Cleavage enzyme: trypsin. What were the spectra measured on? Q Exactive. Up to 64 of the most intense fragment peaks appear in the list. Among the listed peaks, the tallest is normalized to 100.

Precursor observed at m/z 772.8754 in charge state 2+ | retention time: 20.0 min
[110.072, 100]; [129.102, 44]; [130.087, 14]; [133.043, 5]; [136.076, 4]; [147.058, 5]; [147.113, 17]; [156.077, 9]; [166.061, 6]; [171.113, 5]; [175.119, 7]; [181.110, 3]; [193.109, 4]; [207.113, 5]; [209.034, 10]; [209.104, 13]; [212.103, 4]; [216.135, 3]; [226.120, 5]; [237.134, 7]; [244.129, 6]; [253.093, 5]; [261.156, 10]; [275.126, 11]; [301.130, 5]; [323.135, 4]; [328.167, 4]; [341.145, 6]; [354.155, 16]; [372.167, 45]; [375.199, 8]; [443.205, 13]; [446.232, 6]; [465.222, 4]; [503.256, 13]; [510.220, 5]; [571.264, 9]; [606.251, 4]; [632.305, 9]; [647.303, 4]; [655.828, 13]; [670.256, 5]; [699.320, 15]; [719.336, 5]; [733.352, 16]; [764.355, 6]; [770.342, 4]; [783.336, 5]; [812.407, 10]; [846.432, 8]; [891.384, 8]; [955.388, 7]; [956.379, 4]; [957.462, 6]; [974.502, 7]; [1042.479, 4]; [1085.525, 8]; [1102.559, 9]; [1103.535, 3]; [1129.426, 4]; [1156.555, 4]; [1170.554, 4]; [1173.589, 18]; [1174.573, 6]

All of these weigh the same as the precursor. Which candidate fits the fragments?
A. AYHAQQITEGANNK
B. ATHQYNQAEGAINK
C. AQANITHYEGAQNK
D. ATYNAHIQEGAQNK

A; AYHAQQITEGANNK. Matched b and y ions per candidate: 18 for A, 2 for B, 3 for C and 3 for D.

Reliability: confident, 99%
Ions assigned:
| m/z | ion |
|---|---|
| 147.113 | y1 |
| 261.156 | y2 |
| 375.199 | y3 |
| 446.232 | y4 |
| 503.256 | y5 |
| 632.305 | y6 |
| 733.352 | y7 |
| 846.432 | y8 |
| 974.502 | y9 |
| 1102.559 | y10 |
| 1173.589 | y11 |
| 655.828 | y12(2+) |
| 372.167 | b3 |
| 443.205 | b4 |
| 571.264 | b5 |
| 699.320 | b6 |
| 812.407 | b7 |
| 1170.554 | b11 |
| 129.102 | y1-H2O |
| 130.087 | y1-NH3 |
| 244.129 | y2-NH3 |
| 957.462 | y9-NH3 |
| 1085.525 | y10-NH3 |
| 1156.555 | y11-NH3 |
| 354.155 | b3-H2O |
| 207.113 | a2 |
| 181.110 | internal HA-CO |
| 209.104 | internal HA |
| 301.130 | internal YH |
| 465.222 | internal HAQQ |
| 110.072 | H immonium |
| 136.076 | Y immonium |